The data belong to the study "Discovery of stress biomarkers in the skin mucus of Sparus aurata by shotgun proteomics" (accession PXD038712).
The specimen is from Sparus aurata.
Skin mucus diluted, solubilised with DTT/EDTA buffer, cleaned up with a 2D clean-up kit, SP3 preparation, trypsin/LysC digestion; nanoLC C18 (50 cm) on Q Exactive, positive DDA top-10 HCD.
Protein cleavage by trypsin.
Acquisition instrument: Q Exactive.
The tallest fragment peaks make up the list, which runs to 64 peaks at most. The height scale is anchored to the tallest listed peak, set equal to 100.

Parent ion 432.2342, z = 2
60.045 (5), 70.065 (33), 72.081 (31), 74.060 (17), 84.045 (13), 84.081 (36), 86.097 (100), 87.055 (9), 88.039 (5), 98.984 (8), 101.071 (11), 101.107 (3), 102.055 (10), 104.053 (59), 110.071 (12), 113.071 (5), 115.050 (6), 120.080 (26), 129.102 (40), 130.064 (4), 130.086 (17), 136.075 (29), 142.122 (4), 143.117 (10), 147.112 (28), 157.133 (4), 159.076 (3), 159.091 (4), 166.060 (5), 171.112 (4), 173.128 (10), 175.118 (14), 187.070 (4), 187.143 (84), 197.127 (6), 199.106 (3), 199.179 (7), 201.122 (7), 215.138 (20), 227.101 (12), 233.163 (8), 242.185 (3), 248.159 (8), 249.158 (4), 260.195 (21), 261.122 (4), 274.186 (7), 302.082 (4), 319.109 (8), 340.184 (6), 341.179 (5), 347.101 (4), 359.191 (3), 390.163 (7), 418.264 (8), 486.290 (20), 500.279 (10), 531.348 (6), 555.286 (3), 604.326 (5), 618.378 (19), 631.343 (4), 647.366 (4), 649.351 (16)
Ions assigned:
86.097: imm. L/I
104.053: imm. M
129.102: y1-H2O
84.081: imm. K-NH3
147.112: y1
260.195: y2
618.378: y6
130.086: y1-NH3
87.055: a2
418.264: y4
201.122: y4-NH3^2
115.050: b2
531.348: y5
60.045: imm. S
242.185: y2-H2O
359.191: int(SLSA)
101.107: imm. K
Putative peptide: GGMSLSALK
Confidence: high
Formula: C36H66N10O12S
Monoisotopic mass: 862.4582 Da
Explained intensity: 42%
Bond coverage: 6 of 8
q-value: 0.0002
Protein: Histone H1 (A0A671VCQ7)
Residues: 47-55
Species: Sparus aurata
Order not shown by the fragments: S6-A7